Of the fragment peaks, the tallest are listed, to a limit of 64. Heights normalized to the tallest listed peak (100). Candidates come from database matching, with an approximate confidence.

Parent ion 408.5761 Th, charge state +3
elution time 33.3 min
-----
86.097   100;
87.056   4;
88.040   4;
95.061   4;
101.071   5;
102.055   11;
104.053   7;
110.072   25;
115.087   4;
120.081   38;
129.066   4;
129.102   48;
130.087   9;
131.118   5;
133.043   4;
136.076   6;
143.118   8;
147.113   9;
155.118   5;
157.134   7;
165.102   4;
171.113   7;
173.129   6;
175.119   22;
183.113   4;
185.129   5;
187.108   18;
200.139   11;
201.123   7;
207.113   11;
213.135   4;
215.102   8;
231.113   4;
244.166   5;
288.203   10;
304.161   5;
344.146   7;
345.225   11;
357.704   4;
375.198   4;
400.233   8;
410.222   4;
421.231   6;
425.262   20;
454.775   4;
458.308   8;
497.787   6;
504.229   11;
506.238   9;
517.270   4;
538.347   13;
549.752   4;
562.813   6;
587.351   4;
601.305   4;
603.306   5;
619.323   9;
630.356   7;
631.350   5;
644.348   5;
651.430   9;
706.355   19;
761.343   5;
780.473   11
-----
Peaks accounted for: 175.12 [y1], 288.20 [y2], 425.26 [y3], 213.14 [y3 2+], 538.35 [y4], 651.43 [y5], 780.47 [y6], 497.79 [y8 2+], 400.23 [b7 2+], 344.15 [internal DVE], 86.10 [imm L/I], 88.04 [imm D], 102.06 [imm E], 110.07 [imm H]
Rank 1: TKDVEILHLR
Conf.: almost certain
PTMs: none | Chemical formula: C54H94N16O16 | Cleavages seen: 7 of 9 | Order not fixed by the main ion series: T1-K2, D3-V4

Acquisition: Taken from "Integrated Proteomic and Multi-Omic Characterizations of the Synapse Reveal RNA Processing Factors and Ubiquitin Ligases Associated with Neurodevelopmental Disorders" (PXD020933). The study's record names Homo sapiens and Mus musculus. Recorded for this sample: strain: hiPSC-derived induced neurons; material: induced neurons; time: 3 weeks; extract: postsynaptic density fraction. Protease used: trypsin. Setup: Q Exactive, HCD.